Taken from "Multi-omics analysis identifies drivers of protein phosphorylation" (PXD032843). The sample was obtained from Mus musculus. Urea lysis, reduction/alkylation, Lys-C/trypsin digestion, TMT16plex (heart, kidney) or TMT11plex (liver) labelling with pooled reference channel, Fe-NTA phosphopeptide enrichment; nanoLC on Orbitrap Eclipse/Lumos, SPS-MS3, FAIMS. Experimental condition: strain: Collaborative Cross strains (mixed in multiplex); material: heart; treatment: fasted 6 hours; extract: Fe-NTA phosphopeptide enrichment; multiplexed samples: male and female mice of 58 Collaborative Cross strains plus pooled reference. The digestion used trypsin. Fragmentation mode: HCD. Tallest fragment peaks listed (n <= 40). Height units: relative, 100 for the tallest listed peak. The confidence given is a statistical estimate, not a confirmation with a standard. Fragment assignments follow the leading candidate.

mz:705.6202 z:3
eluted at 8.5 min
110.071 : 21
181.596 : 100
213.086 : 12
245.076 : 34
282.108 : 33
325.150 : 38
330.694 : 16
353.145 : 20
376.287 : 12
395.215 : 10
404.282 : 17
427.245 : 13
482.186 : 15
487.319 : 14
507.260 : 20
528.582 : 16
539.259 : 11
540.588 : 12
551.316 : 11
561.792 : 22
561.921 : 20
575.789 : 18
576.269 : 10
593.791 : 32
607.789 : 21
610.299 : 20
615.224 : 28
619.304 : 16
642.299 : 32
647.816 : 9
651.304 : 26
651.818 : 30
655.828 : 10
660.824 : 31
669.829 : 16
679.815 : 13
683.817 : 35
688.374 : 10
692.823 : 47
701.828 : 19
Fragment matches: 692.823 b9-H2O^2+; 245.076 y2-H2O; 642.299 b8-H2O^2+; 615.224 y6-H3PO4; 651.304 b8^2+; 607.789 b7^2+; 110.071 H immonium; 701.828 b9^2+; 404.282 b1; 487.319 b2-CH4SO; 376.287 a1; 539.259 b6^2+; 551.316 b2; 688.374 b3; 395.215 b4^2+
Peptide matches:
  (+304.21)-VM(+15.99)HTQC(+57.02)HSTPDS(+79.97)AED	0.45
  (+304.21)-VM(+15.99)HTQC(+57.02)HST(+79.97)PDSAED	0.40
  (+304.21)-VM(+15.99)HTQC(+57.02)HS(+79.97)TPDSAED	0.10
Protein match: Alpha-2-HS-glycoprotein (Ahsg, P29699) | Neutral mass: 2113.839 Da